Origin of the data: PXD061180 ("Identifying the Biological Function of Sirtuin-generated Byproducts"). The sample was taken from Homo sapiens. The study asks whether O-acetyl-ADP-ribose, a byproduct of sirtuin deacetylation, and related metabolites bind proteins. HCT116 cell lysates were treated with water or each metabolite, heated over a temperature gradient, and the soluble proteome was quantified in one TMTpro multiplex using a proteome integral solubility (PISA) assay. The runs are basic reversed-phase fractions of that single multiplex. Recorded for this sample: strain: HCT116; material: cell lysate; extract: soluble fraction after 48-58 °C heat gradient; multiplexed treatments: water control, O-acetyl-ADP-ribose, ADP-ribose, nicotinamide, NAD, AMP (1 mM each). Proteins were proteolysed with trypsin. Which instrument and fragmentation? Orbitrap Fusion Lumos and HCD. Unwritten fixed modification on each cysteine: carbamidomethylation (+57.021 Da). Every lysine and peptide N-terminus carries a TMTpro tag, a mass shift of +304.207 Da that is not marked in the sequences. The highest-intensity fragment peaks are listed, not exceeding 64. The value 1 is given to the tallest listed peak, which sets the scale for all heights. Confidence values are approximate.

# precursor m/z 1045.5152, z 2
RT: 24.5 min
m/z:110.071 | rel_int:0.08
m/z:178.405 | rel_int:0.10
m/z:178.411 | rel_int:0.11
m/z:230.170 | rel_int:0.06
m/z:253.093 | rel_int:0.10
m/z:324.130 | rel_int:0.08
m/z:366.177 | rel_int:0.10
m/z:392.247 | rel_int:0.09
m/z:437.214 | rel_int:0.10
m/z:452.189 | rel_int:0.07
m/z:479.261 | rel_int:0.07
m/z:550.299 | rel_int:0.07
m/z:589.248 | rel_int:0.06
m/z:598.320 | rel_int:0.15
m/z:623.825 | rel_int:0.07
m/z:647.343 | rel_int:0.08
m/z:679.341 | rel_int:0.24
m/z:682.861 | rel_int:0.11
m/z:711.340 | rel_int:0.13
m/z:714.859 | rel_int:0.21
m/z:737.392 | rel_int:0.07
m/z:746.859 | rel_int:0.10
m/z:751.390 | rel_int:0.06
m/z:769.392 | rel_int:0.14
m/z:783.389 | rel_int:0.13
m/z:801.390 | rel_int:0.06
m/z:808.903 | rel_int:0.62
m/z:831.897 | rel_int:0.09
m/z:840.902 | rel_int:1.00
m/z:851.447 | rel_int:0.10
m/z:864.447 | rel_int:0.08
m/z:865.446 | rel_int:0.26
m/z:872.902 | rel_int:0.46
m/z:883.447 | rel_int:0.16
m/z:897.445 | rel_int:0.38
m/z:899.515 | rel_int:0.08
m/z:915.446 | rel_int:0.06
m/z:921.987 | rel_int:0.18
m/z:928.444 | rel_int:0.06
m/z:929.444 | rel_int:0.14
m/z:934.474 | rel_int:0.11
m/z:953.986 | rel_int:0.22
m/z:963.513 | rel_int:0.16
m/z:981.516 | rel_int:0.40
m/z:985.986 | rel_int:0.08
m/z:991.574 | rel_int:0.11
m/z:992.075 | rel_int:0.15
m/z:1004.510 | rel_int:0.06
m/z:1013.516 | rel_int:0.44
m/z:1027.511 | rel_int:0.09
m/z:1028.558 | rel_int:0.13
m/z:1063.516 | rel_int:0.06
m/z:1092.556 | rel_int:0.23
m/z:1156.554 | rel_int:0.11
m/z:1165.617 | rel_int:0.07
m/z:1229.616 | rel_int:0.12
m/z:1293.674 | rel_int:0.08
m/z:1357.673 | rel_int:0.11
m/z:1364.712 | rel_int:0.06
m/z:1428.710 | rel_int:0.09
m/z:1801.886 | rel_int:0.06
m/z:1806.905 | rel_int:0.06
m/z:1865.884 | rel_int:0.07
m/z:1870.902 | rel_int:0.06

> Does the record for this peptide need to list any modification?
Yes, it is modified: oxidation on M2 and oxidation on M4.

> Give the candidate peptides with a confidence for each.
  SM[Oxidation]EM[Oxidation]LVEHQAHDILT [0.99]

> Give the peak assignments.
872.902 (b12 2+) | 1013.516 (precursor-CH4SO 2+) | 1092.556 (b7-CH4SO) | 963.513 (b6-CH4SO) | 598.320 (y5) | 929.444 (b13 2+) | 711.340 (b9 2+) | 1229.616 (b8-CH4SO) | 1357.673 (b9-CH4SO) | 934.474 (y8) | 1156.554 (b7) | 746.859 (b10 2+) | 366.177 (int(VEH)) | 437.214 (int(AHDI)) | 1428.710 (b10-CH4SO) | 392.247 (b1) | 1027.511 (b6) | 864.447 (b5-CH4SO) | 985.986 (b14 2+) | 324.130 (int(AHD)) | 110.071 (imm H) | 479.261 (int(LVEH)) | 452.189 (int(QAHD)) | 1063.516 (y9) | 928.444 (b5)

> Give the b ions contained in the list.
b1, b5, b6, b7, b9, b10, b12, b13 and b14.

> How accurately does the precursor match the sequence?
The m/z should be 1045.5145 in theory, so the error is +0.7 ppm.

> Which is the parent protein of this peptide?
26S proteasome non-ATPase regulatory subunit 13 (PSMD13, Q9UNM6), residues 362 to 376.

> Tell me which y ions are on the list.
y5, y8 and y9.